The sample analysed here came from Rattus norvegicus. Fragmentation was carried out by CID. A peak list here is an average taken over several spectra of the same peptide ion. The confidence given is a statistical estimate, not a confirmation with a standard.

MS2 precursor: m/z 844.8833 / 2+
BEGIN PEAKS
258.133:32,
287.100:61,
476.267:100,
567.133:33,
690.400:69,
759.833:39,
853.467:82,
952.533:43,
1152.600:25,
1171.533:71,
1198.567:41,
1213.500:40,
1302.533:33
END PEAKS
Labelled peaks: {"y4": 476.267, "y6 +TL": 690.400, "y7 +Y": 853.467, "y8 +V": 952.533, "y12^2+": 759.833, "b10": 1213.500, "int C[Carbamidomethyl]C[Carbamidomethyl]DM": 567.133}
Possible peptides:
1. AVC[Carbamidomethyl]C[Carbamidomethyl]DMVYTLPFGR, 90%
Molecular formula: C73H113N19O21S3
Theoretical neutral mass: 1687.7521 Da
Backbone bonds with an ion: 5 of 13
Source protein: Protein piccolo (Pclo, Q9JKS6)
Organism: Rattus norvegicus